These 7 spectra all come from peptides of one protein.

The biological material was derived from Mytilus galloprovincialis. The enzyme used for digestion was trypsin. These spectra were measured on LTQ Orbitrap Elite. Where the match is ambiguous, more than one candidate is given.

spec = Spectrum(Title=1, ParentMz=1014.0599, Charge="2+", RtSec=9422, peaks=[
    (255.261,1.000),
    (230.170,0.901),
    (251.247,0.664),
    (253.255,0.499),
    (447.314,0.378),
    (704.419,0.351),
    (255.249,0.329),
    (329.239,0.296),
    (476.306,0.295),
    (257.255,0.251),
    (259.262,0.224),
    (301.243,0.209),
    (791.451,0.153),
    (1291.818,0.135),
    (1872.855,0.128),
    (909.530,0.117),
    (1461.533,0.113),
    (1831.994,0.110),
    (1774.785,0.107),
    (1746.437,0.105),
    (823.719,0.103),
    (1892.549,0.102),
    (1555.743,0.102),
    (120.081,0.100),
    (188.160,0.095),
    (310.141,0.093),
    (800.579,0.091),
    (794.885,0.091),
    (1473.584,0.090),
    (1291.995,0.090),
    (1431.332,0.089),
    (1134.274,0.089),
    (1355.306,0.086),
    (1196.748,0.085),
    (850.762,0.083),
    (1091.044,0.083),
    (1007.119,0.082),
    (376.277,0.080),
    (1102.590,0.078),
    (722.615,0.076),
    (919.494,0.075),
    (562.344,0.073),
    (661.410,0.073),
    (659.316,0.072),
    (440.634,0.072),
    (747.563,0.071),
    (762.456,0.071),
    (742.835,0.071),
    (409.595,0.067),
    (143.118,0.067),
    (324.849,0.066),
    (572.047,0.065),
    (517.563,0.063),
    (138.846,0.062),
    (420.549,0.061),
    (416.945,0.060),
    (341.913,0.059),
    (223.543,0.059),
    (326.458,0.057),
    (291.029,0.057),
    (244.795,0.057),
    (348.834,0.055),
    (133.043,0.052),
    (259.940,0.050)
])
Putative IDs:
  (+229.16)-VFLDSPTEFTVDAK(+229.16), 99%
Assigned peaks: y1 = 376.277, y2 = 447.314, y3 = 562.344, y4 = 661.410, y5 = 762.456, y6 = 909.530, b1 = 329.239, b2 = 476.306, b4 = 704.419, b5 = 791.451, a1 = 301.243, F immonium = 120.081, cleaved tag = 230.170

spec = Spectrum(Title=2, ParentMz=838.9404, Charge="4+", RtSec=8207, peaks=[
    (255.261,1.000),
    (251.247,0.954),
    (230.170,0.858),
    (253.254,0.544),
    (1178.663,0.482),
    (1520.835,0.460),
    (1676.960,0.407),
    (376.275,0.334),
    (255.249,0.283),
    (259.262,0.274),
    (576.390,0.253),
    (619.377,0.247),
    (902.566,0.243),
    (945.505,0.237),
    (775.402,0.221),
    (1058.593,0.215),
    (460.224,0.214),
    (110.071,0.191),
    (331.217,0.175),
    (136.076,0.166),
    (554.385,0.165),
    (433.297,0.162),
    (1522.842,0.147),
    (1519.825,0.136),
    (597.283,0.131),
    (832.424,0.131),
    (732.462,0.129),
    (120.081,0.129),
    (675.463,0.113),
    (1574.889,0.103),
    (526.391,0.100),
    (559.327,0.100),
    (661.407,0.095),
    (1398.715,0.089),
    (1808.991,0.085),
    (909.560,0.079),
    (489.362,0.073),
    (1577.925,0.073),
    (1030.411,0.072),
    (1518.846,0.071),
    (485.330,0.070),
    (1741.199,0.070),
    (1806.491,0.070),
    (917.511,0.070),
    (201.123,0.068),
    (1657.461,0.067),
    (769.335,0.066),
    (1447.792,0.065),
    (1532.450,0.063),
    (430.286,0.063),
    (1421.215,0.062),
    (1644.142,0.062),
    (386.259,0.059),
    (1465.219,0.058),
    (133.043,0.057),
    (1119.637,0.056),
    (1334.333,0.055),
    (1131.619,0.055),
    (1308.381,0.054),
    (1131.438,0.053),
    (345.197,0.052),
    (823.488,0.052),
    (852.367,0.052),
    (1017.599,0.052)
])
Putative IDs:
  (+229.16)-DN(+0.98)HDGTC(+57.02)TVDYLPVK(+229.16)PGDYAVSIK(+229.16), 99%
Assigned peaks: y1 = 376.275, y2 = 489.362, y3 = 576.390, y4 = 675.463, y6 = 909.560, y9 = 1178.663, b1 = 345.197, b2 = 460.224, b3 = 597.283, b5 = 769.335, b7 = 1030.411, b6-H2O = 852.367, internal-PVK(+229.16) = 554.385, internal-PVK(+229.16)PGD = 823.488, H immonium = 110.071, C(cam) immonium = 133.043, Y immonium = 136.076, cleaved tag = 230.170

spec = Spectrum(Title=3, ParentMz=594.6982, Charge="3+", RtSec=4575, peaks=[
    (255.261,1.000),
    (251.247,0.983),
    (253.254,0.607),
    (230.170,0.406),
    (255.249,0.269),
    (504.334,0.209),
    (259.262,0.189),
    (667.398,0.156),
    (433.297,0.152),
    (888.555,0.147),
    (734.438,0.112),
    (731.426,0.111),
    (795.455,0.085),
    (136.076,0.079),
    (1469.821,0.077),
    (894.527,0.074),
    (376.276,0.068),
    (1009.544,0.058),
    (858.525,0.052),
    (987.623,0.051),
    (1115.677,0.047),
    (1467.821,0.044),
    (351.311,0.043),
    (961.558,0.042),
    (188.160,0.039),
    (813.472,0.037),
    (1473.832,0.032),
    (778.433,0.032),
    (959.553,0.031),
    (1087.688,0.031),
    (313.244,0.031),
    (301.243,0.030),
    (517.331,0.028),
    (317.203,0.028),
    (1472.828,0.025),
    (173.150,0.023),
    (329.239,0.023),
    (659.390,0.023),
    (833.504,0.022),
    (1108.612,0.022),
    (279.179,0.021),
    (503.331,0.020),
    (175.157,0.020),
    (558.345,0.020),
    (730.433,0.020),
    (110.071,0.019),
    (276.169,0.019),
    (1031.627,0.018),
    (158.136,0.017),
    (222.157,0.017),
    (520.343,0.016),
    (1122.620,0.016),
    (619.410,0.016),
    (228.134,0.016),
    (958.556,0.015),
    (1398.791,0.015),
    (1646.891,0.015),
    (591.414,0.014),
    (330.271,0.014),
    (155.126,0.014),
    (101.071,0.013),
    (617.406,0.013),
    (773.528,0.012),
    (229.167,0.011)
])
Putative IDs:
  (+229.16)-SK(+229.16)VDVQYAGK(+229.16), 99%
Assigned peaks: y1 = 376.276, y2 = 433.297, y3 = 504.334, y4 = 667.398, y5 = 795.455, y6 = 894.527, y7 = 1009.544, y8 = 1108.612, b1 = 317.203, b3 = 773.528, b4 = 888.555, b5 = 987.623, b6 = 1115.677, b6(2+) = 558.345, y5-NH3 = 778.433, a6 = 1087.688, Q immonium = 101.071, Y immonium = 136.076, cleaved tag = 230.170

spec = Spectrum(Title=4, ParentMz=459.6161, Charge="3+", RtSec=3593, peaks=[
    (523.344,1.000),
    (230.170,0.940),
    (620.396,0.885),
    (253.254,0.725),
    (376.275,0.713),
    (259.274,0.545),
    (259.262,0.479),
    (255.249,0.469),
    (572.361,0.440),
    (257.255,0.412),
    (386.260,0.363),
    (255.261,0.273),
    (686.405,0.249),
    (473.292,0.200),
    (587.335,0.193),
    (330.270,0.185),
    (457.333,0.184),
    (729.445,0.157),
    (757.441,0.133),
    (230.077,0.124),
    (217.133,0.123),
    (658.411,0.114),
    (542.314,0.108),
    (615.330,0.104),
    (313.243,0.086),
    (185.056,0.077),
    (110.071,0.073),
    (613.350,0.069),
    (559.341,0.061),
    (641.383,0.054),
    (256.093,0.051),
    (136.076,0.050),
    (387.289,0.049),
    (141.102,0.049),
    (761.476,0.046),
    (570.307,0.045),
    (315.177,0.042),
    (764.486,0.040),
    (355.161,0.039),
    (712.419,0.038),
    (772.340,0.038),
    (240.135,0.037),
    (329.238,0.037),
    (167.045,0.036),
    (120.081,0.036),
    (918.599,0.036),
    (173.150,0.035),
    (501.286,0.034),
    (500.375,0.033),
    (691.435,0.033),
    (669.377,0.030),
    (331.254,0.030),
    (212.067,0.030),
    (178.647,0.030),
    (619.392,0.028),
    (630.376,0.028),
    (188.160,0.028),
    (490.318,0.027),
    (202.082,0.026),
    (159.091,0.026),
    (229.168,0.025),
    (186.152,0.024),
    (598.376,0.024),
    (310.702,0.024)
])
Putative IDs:
  VK(+229.16)DNAPFK(+229.16), 99%
Assigned peaks: y1 = 376.275, y2 = 523.344, y3 = 620.396, y3(2+) = 310.702, y4 = 691.435, b2 = 457.333, b2(2+) = 229.168, b3 = 572.361, b4 = 686.405, b5 = 757.441, b7(2+) = 501.286, y7-H2O(2+) = 630.376, b4-NH3 = 669.377, a4 = 658.411, a5 = 729.445, internal-K(+229.16)DN = 587.335, F immonium = 120.081, cleaved tag = 230.170

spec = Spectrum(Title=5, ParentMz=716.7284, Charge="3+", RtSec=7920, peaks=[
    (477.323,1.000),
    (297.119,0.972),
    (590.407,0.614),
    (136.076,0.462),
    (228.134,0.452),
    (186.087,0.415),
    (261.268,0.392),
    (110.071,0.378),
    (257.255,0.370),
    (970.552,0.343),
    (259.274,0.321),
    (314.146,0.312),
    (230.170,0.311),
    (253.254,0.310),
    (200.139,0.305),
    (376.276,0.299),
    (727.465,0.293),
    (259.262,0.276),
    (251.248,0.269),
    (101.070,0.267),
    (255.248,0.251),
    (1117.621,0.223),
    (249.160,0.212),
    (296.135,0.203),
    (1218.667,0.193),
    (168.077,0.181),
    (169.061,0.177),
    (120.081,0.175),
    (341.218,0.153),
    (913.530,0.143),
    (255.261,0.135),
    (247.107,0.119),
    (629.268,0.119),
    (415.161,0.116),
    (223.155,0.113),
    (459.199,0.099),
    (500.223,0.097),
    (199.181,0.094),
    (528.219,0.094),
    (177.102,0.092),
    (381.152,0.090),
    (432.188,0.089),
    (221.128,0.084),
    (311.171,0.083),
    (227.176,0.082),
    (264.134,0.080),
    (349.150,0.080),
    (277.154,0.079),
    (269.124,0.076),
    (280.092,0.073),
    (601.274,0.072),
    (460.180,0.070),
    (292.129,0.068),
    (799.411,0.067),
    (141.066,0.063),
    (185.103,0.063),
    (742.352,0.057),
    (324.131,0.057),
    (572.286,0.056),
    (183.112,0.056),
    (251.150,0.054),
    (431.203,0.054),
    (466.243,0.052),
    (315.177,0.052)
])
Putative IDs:
  QGQYIINITFGGEHITK(+229.16), 99%
Assigned peaks: y1 = 376.276, y2 = 477.323, y3 = 590.407, y4 = 727.465, y6 = 913.530, y7 = 970.552, y8 = 1117.621, y9 = 1218.667, b2 = 186.087, b3 = 314.146, b2-H2O = 168.077, b2-NH3 = 169.061, b3-H2O = 296.135, b3-NH3 = 297.119, b4-H2O = 459.199, b4-NH3 = 460.180, b5-H2O = 572.286, b7-H2O = 799.411, a1 = 101.070, internal-II-CO = 199.181, internal-IN-CO = 200.139, internal-HI-CO = 223.155, internal-II = 227.176, internal-IN = 228.134, internal-YI-CO = 249.160, internal-HI = 251.150, internal-QY-CO = 264.134, internal-YI = 277.154, internal-QY = 292.129, internal-GEH = 324.131, internal-IIN = 341.218, internal-GQY = 349.150, internal-GGEH = 381.152, H immonium = 110.071, F immonium = 120.081, Y immonium = 136.076, cleaved tag = 230.170

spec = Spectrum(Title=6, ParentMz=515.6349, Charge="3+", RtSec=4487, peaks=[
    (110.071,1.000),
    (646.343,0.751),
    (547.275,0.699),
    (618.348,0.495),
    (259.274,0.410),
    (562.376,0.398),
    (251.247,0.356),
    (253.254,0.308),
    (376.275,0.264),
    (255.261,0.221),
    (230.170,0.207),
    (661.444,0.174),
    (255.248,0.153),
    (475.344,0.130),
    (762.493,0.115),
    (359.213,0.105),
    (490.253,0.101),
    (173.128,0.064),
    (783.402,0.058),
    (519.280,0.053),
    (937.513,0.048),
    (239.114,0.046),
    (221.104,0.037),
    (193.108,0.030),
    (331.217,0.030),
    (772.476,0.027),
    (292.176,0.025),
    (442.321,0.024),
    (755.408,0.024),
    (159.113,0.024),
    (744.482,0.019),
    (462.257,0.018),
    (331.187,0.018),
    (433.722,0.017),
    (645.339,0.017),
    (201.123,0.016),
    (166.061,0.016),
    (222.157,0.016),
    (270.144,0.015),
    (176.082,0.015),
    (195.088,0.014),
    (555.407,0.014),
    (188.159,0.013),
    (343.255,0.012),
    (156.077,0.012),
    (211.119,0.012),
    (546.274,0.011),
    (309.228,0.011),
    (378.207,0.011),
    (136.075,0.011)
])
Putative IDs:
  (+229.16)-EMGVHTVSVK(+229.16), 99%
Assigned peaks: y1 = 376.275, y2 = 475.344, y3 = 562.376, y4 = 661.444, y5 = 762.493, b1 = 359.213, b2 = 490.253, b3 = 547.275, b4 = 646.343, b5 = 783.402, y5-H2O = 744.482, b6-H2O(2+) = 433.722, a1 = 331.217, a2 = 462.257, a3 = 519.280, a4 = 618.348, a5 = 755.408, internal-TV-CO = 173.128, internal-TV = 201.123, internal-HT-CO = 211.119, internal-HT-H2O = 221.104, internal-HT = 239.114, H immonium = 110.071, cleaved tag = 230.170

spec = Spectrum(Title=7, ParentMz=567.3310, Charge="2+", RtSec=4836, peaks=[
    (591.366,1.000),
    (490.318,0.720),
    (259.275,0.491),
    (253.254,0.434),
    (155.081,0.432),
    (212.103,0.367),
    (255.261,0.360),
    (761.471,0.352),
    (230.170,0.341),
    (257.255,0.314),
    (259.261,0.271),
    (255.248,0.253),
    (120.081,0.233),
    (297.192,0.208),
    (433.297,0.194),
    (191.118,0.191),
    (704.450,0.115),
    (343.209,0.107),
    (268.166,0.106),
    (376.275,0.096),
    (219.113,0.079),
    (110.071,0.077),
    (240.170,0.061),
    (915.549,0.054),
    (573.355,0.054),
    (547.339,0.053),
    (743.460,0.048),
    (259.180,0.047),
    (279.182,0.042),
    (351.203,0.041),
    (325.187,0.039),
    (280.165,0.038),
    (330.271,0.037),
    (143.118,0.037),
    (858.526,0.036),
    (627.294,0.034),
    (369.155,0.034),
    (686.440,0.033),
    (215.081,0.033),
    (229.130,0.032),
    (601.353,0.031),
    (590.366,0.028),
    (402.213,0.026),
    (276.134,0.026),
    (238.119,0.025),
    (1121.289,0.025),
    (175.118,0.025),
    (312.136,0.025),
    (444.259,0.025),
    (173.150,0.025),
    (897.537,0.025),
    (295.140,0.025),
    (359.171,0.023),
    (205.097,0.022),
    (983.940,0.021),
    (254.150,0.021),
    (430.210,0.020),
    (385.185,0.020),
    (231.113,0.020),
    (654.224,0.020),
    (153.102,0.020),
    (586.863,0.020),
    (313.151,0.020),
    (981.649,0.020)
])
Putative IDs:
  AFGPGLTGGK(+229.16), 99%
Assigned peaks: y1 = 376.275, y2 = 433.297, y3 = 490.318, y4 = 591.366, y5 = 704.450, y6 = 761.471, y7 = 858.526, y8 = 915.549, b2 = 219.113, b3 = 276.134, b5 = 430.210, y4-H2O = 573.355, y5-H2O = 686.440, y6-H2O = 743.460, y8-H2O = 897.537, a2 = 191.118, a5 = 402.213, internal-GP = 155.081, internal-FG = 205.097, internal-GPG = 212.103, internal-PGL = 268.166, internal-GPGL = 325.187, internal-FGPG = 359.171, F immonium = 120.081, cleaved tag = 230.170

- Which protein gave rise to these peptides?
  Calponin-homology (CH) domain-containing protein (MGAL_10B092334B, A0A8B6CEG0).